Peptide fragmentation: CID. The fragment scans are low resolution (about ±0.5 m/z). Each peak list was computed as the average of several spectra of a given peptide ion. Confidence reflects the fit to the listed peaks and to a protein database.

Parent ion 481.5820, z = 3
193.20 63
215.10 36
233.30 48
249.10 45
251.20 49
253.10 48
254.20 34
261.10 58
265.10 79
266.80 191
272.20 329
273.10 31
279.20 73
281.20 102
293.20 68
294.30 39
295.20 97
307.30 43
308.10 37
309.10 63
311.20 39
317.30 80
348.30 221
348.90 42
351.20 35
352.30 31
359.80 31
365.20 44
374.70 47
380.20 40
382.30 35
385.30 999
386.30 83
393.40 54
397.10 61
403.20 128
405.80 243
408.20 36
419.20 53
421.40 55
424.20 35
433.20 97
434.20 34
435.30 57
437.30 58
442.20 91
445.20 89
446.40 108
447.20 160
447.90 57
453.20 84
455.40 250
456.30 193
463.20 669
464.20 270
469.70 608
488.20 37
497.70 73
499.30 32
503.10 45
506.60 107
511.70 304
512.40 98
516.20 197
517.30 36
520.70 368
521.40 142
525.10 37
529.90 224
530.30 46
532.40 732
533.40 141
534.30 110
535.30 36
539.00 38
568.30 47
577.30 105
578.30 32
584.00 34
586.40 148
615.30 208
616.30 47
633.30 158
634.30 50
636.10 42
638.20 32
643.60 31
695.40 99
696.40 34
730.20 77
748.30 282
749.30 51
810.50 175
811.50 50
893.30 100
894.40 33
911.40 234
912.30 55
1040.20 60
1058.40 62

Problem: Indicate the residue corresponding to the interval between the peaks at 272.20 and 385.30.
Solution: Delta = 113.10; match: leucine or isoleucine (L/I) (residue mass 113.08).

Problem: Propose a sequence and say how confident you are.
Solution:
1. EYQIVDYFLPR - 0.99

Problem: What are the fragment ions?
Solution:
y2+: 272.20
y3+: 385.30
y4+: 532.40
y4++: 266.80
y5+: 695.40
y5++: 348.30
y6+: 810.50
y6++: 405.80
y7++: 455.40
y8++: 511.70
b2+: 293.20
b5+: 633.30
b5++: 317.30
b6+: 748.30
b7+: 911.40
b8++: 529.90
b9++: 586.40
y7-H2O++: 446.40
b3-H2O+: 403.20
b4-H2O+: 516.20
b5-H2O+: 615.30
b7-H2O++: 447.20
b8-H2O++: 520.70
b9-H2O++: 577.30
a2+: 265.10
y3+ isotope: 386.30
y4+ isotope: 533.40
b5+ isotope: 634.30
y5+ isotope: 696.40
b6+ isotope: 749.30
y6+ isotope: 811.50
b7+ isotope: 912.30

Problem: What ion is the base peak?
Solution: m/z 385.30 = y3+; the last 3 residues (LPR), charge 1+.

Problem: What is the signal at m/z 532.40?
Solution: Peak at m/z 532.40, assigned y4+: the last 4 residues (FLPR), charge 1+.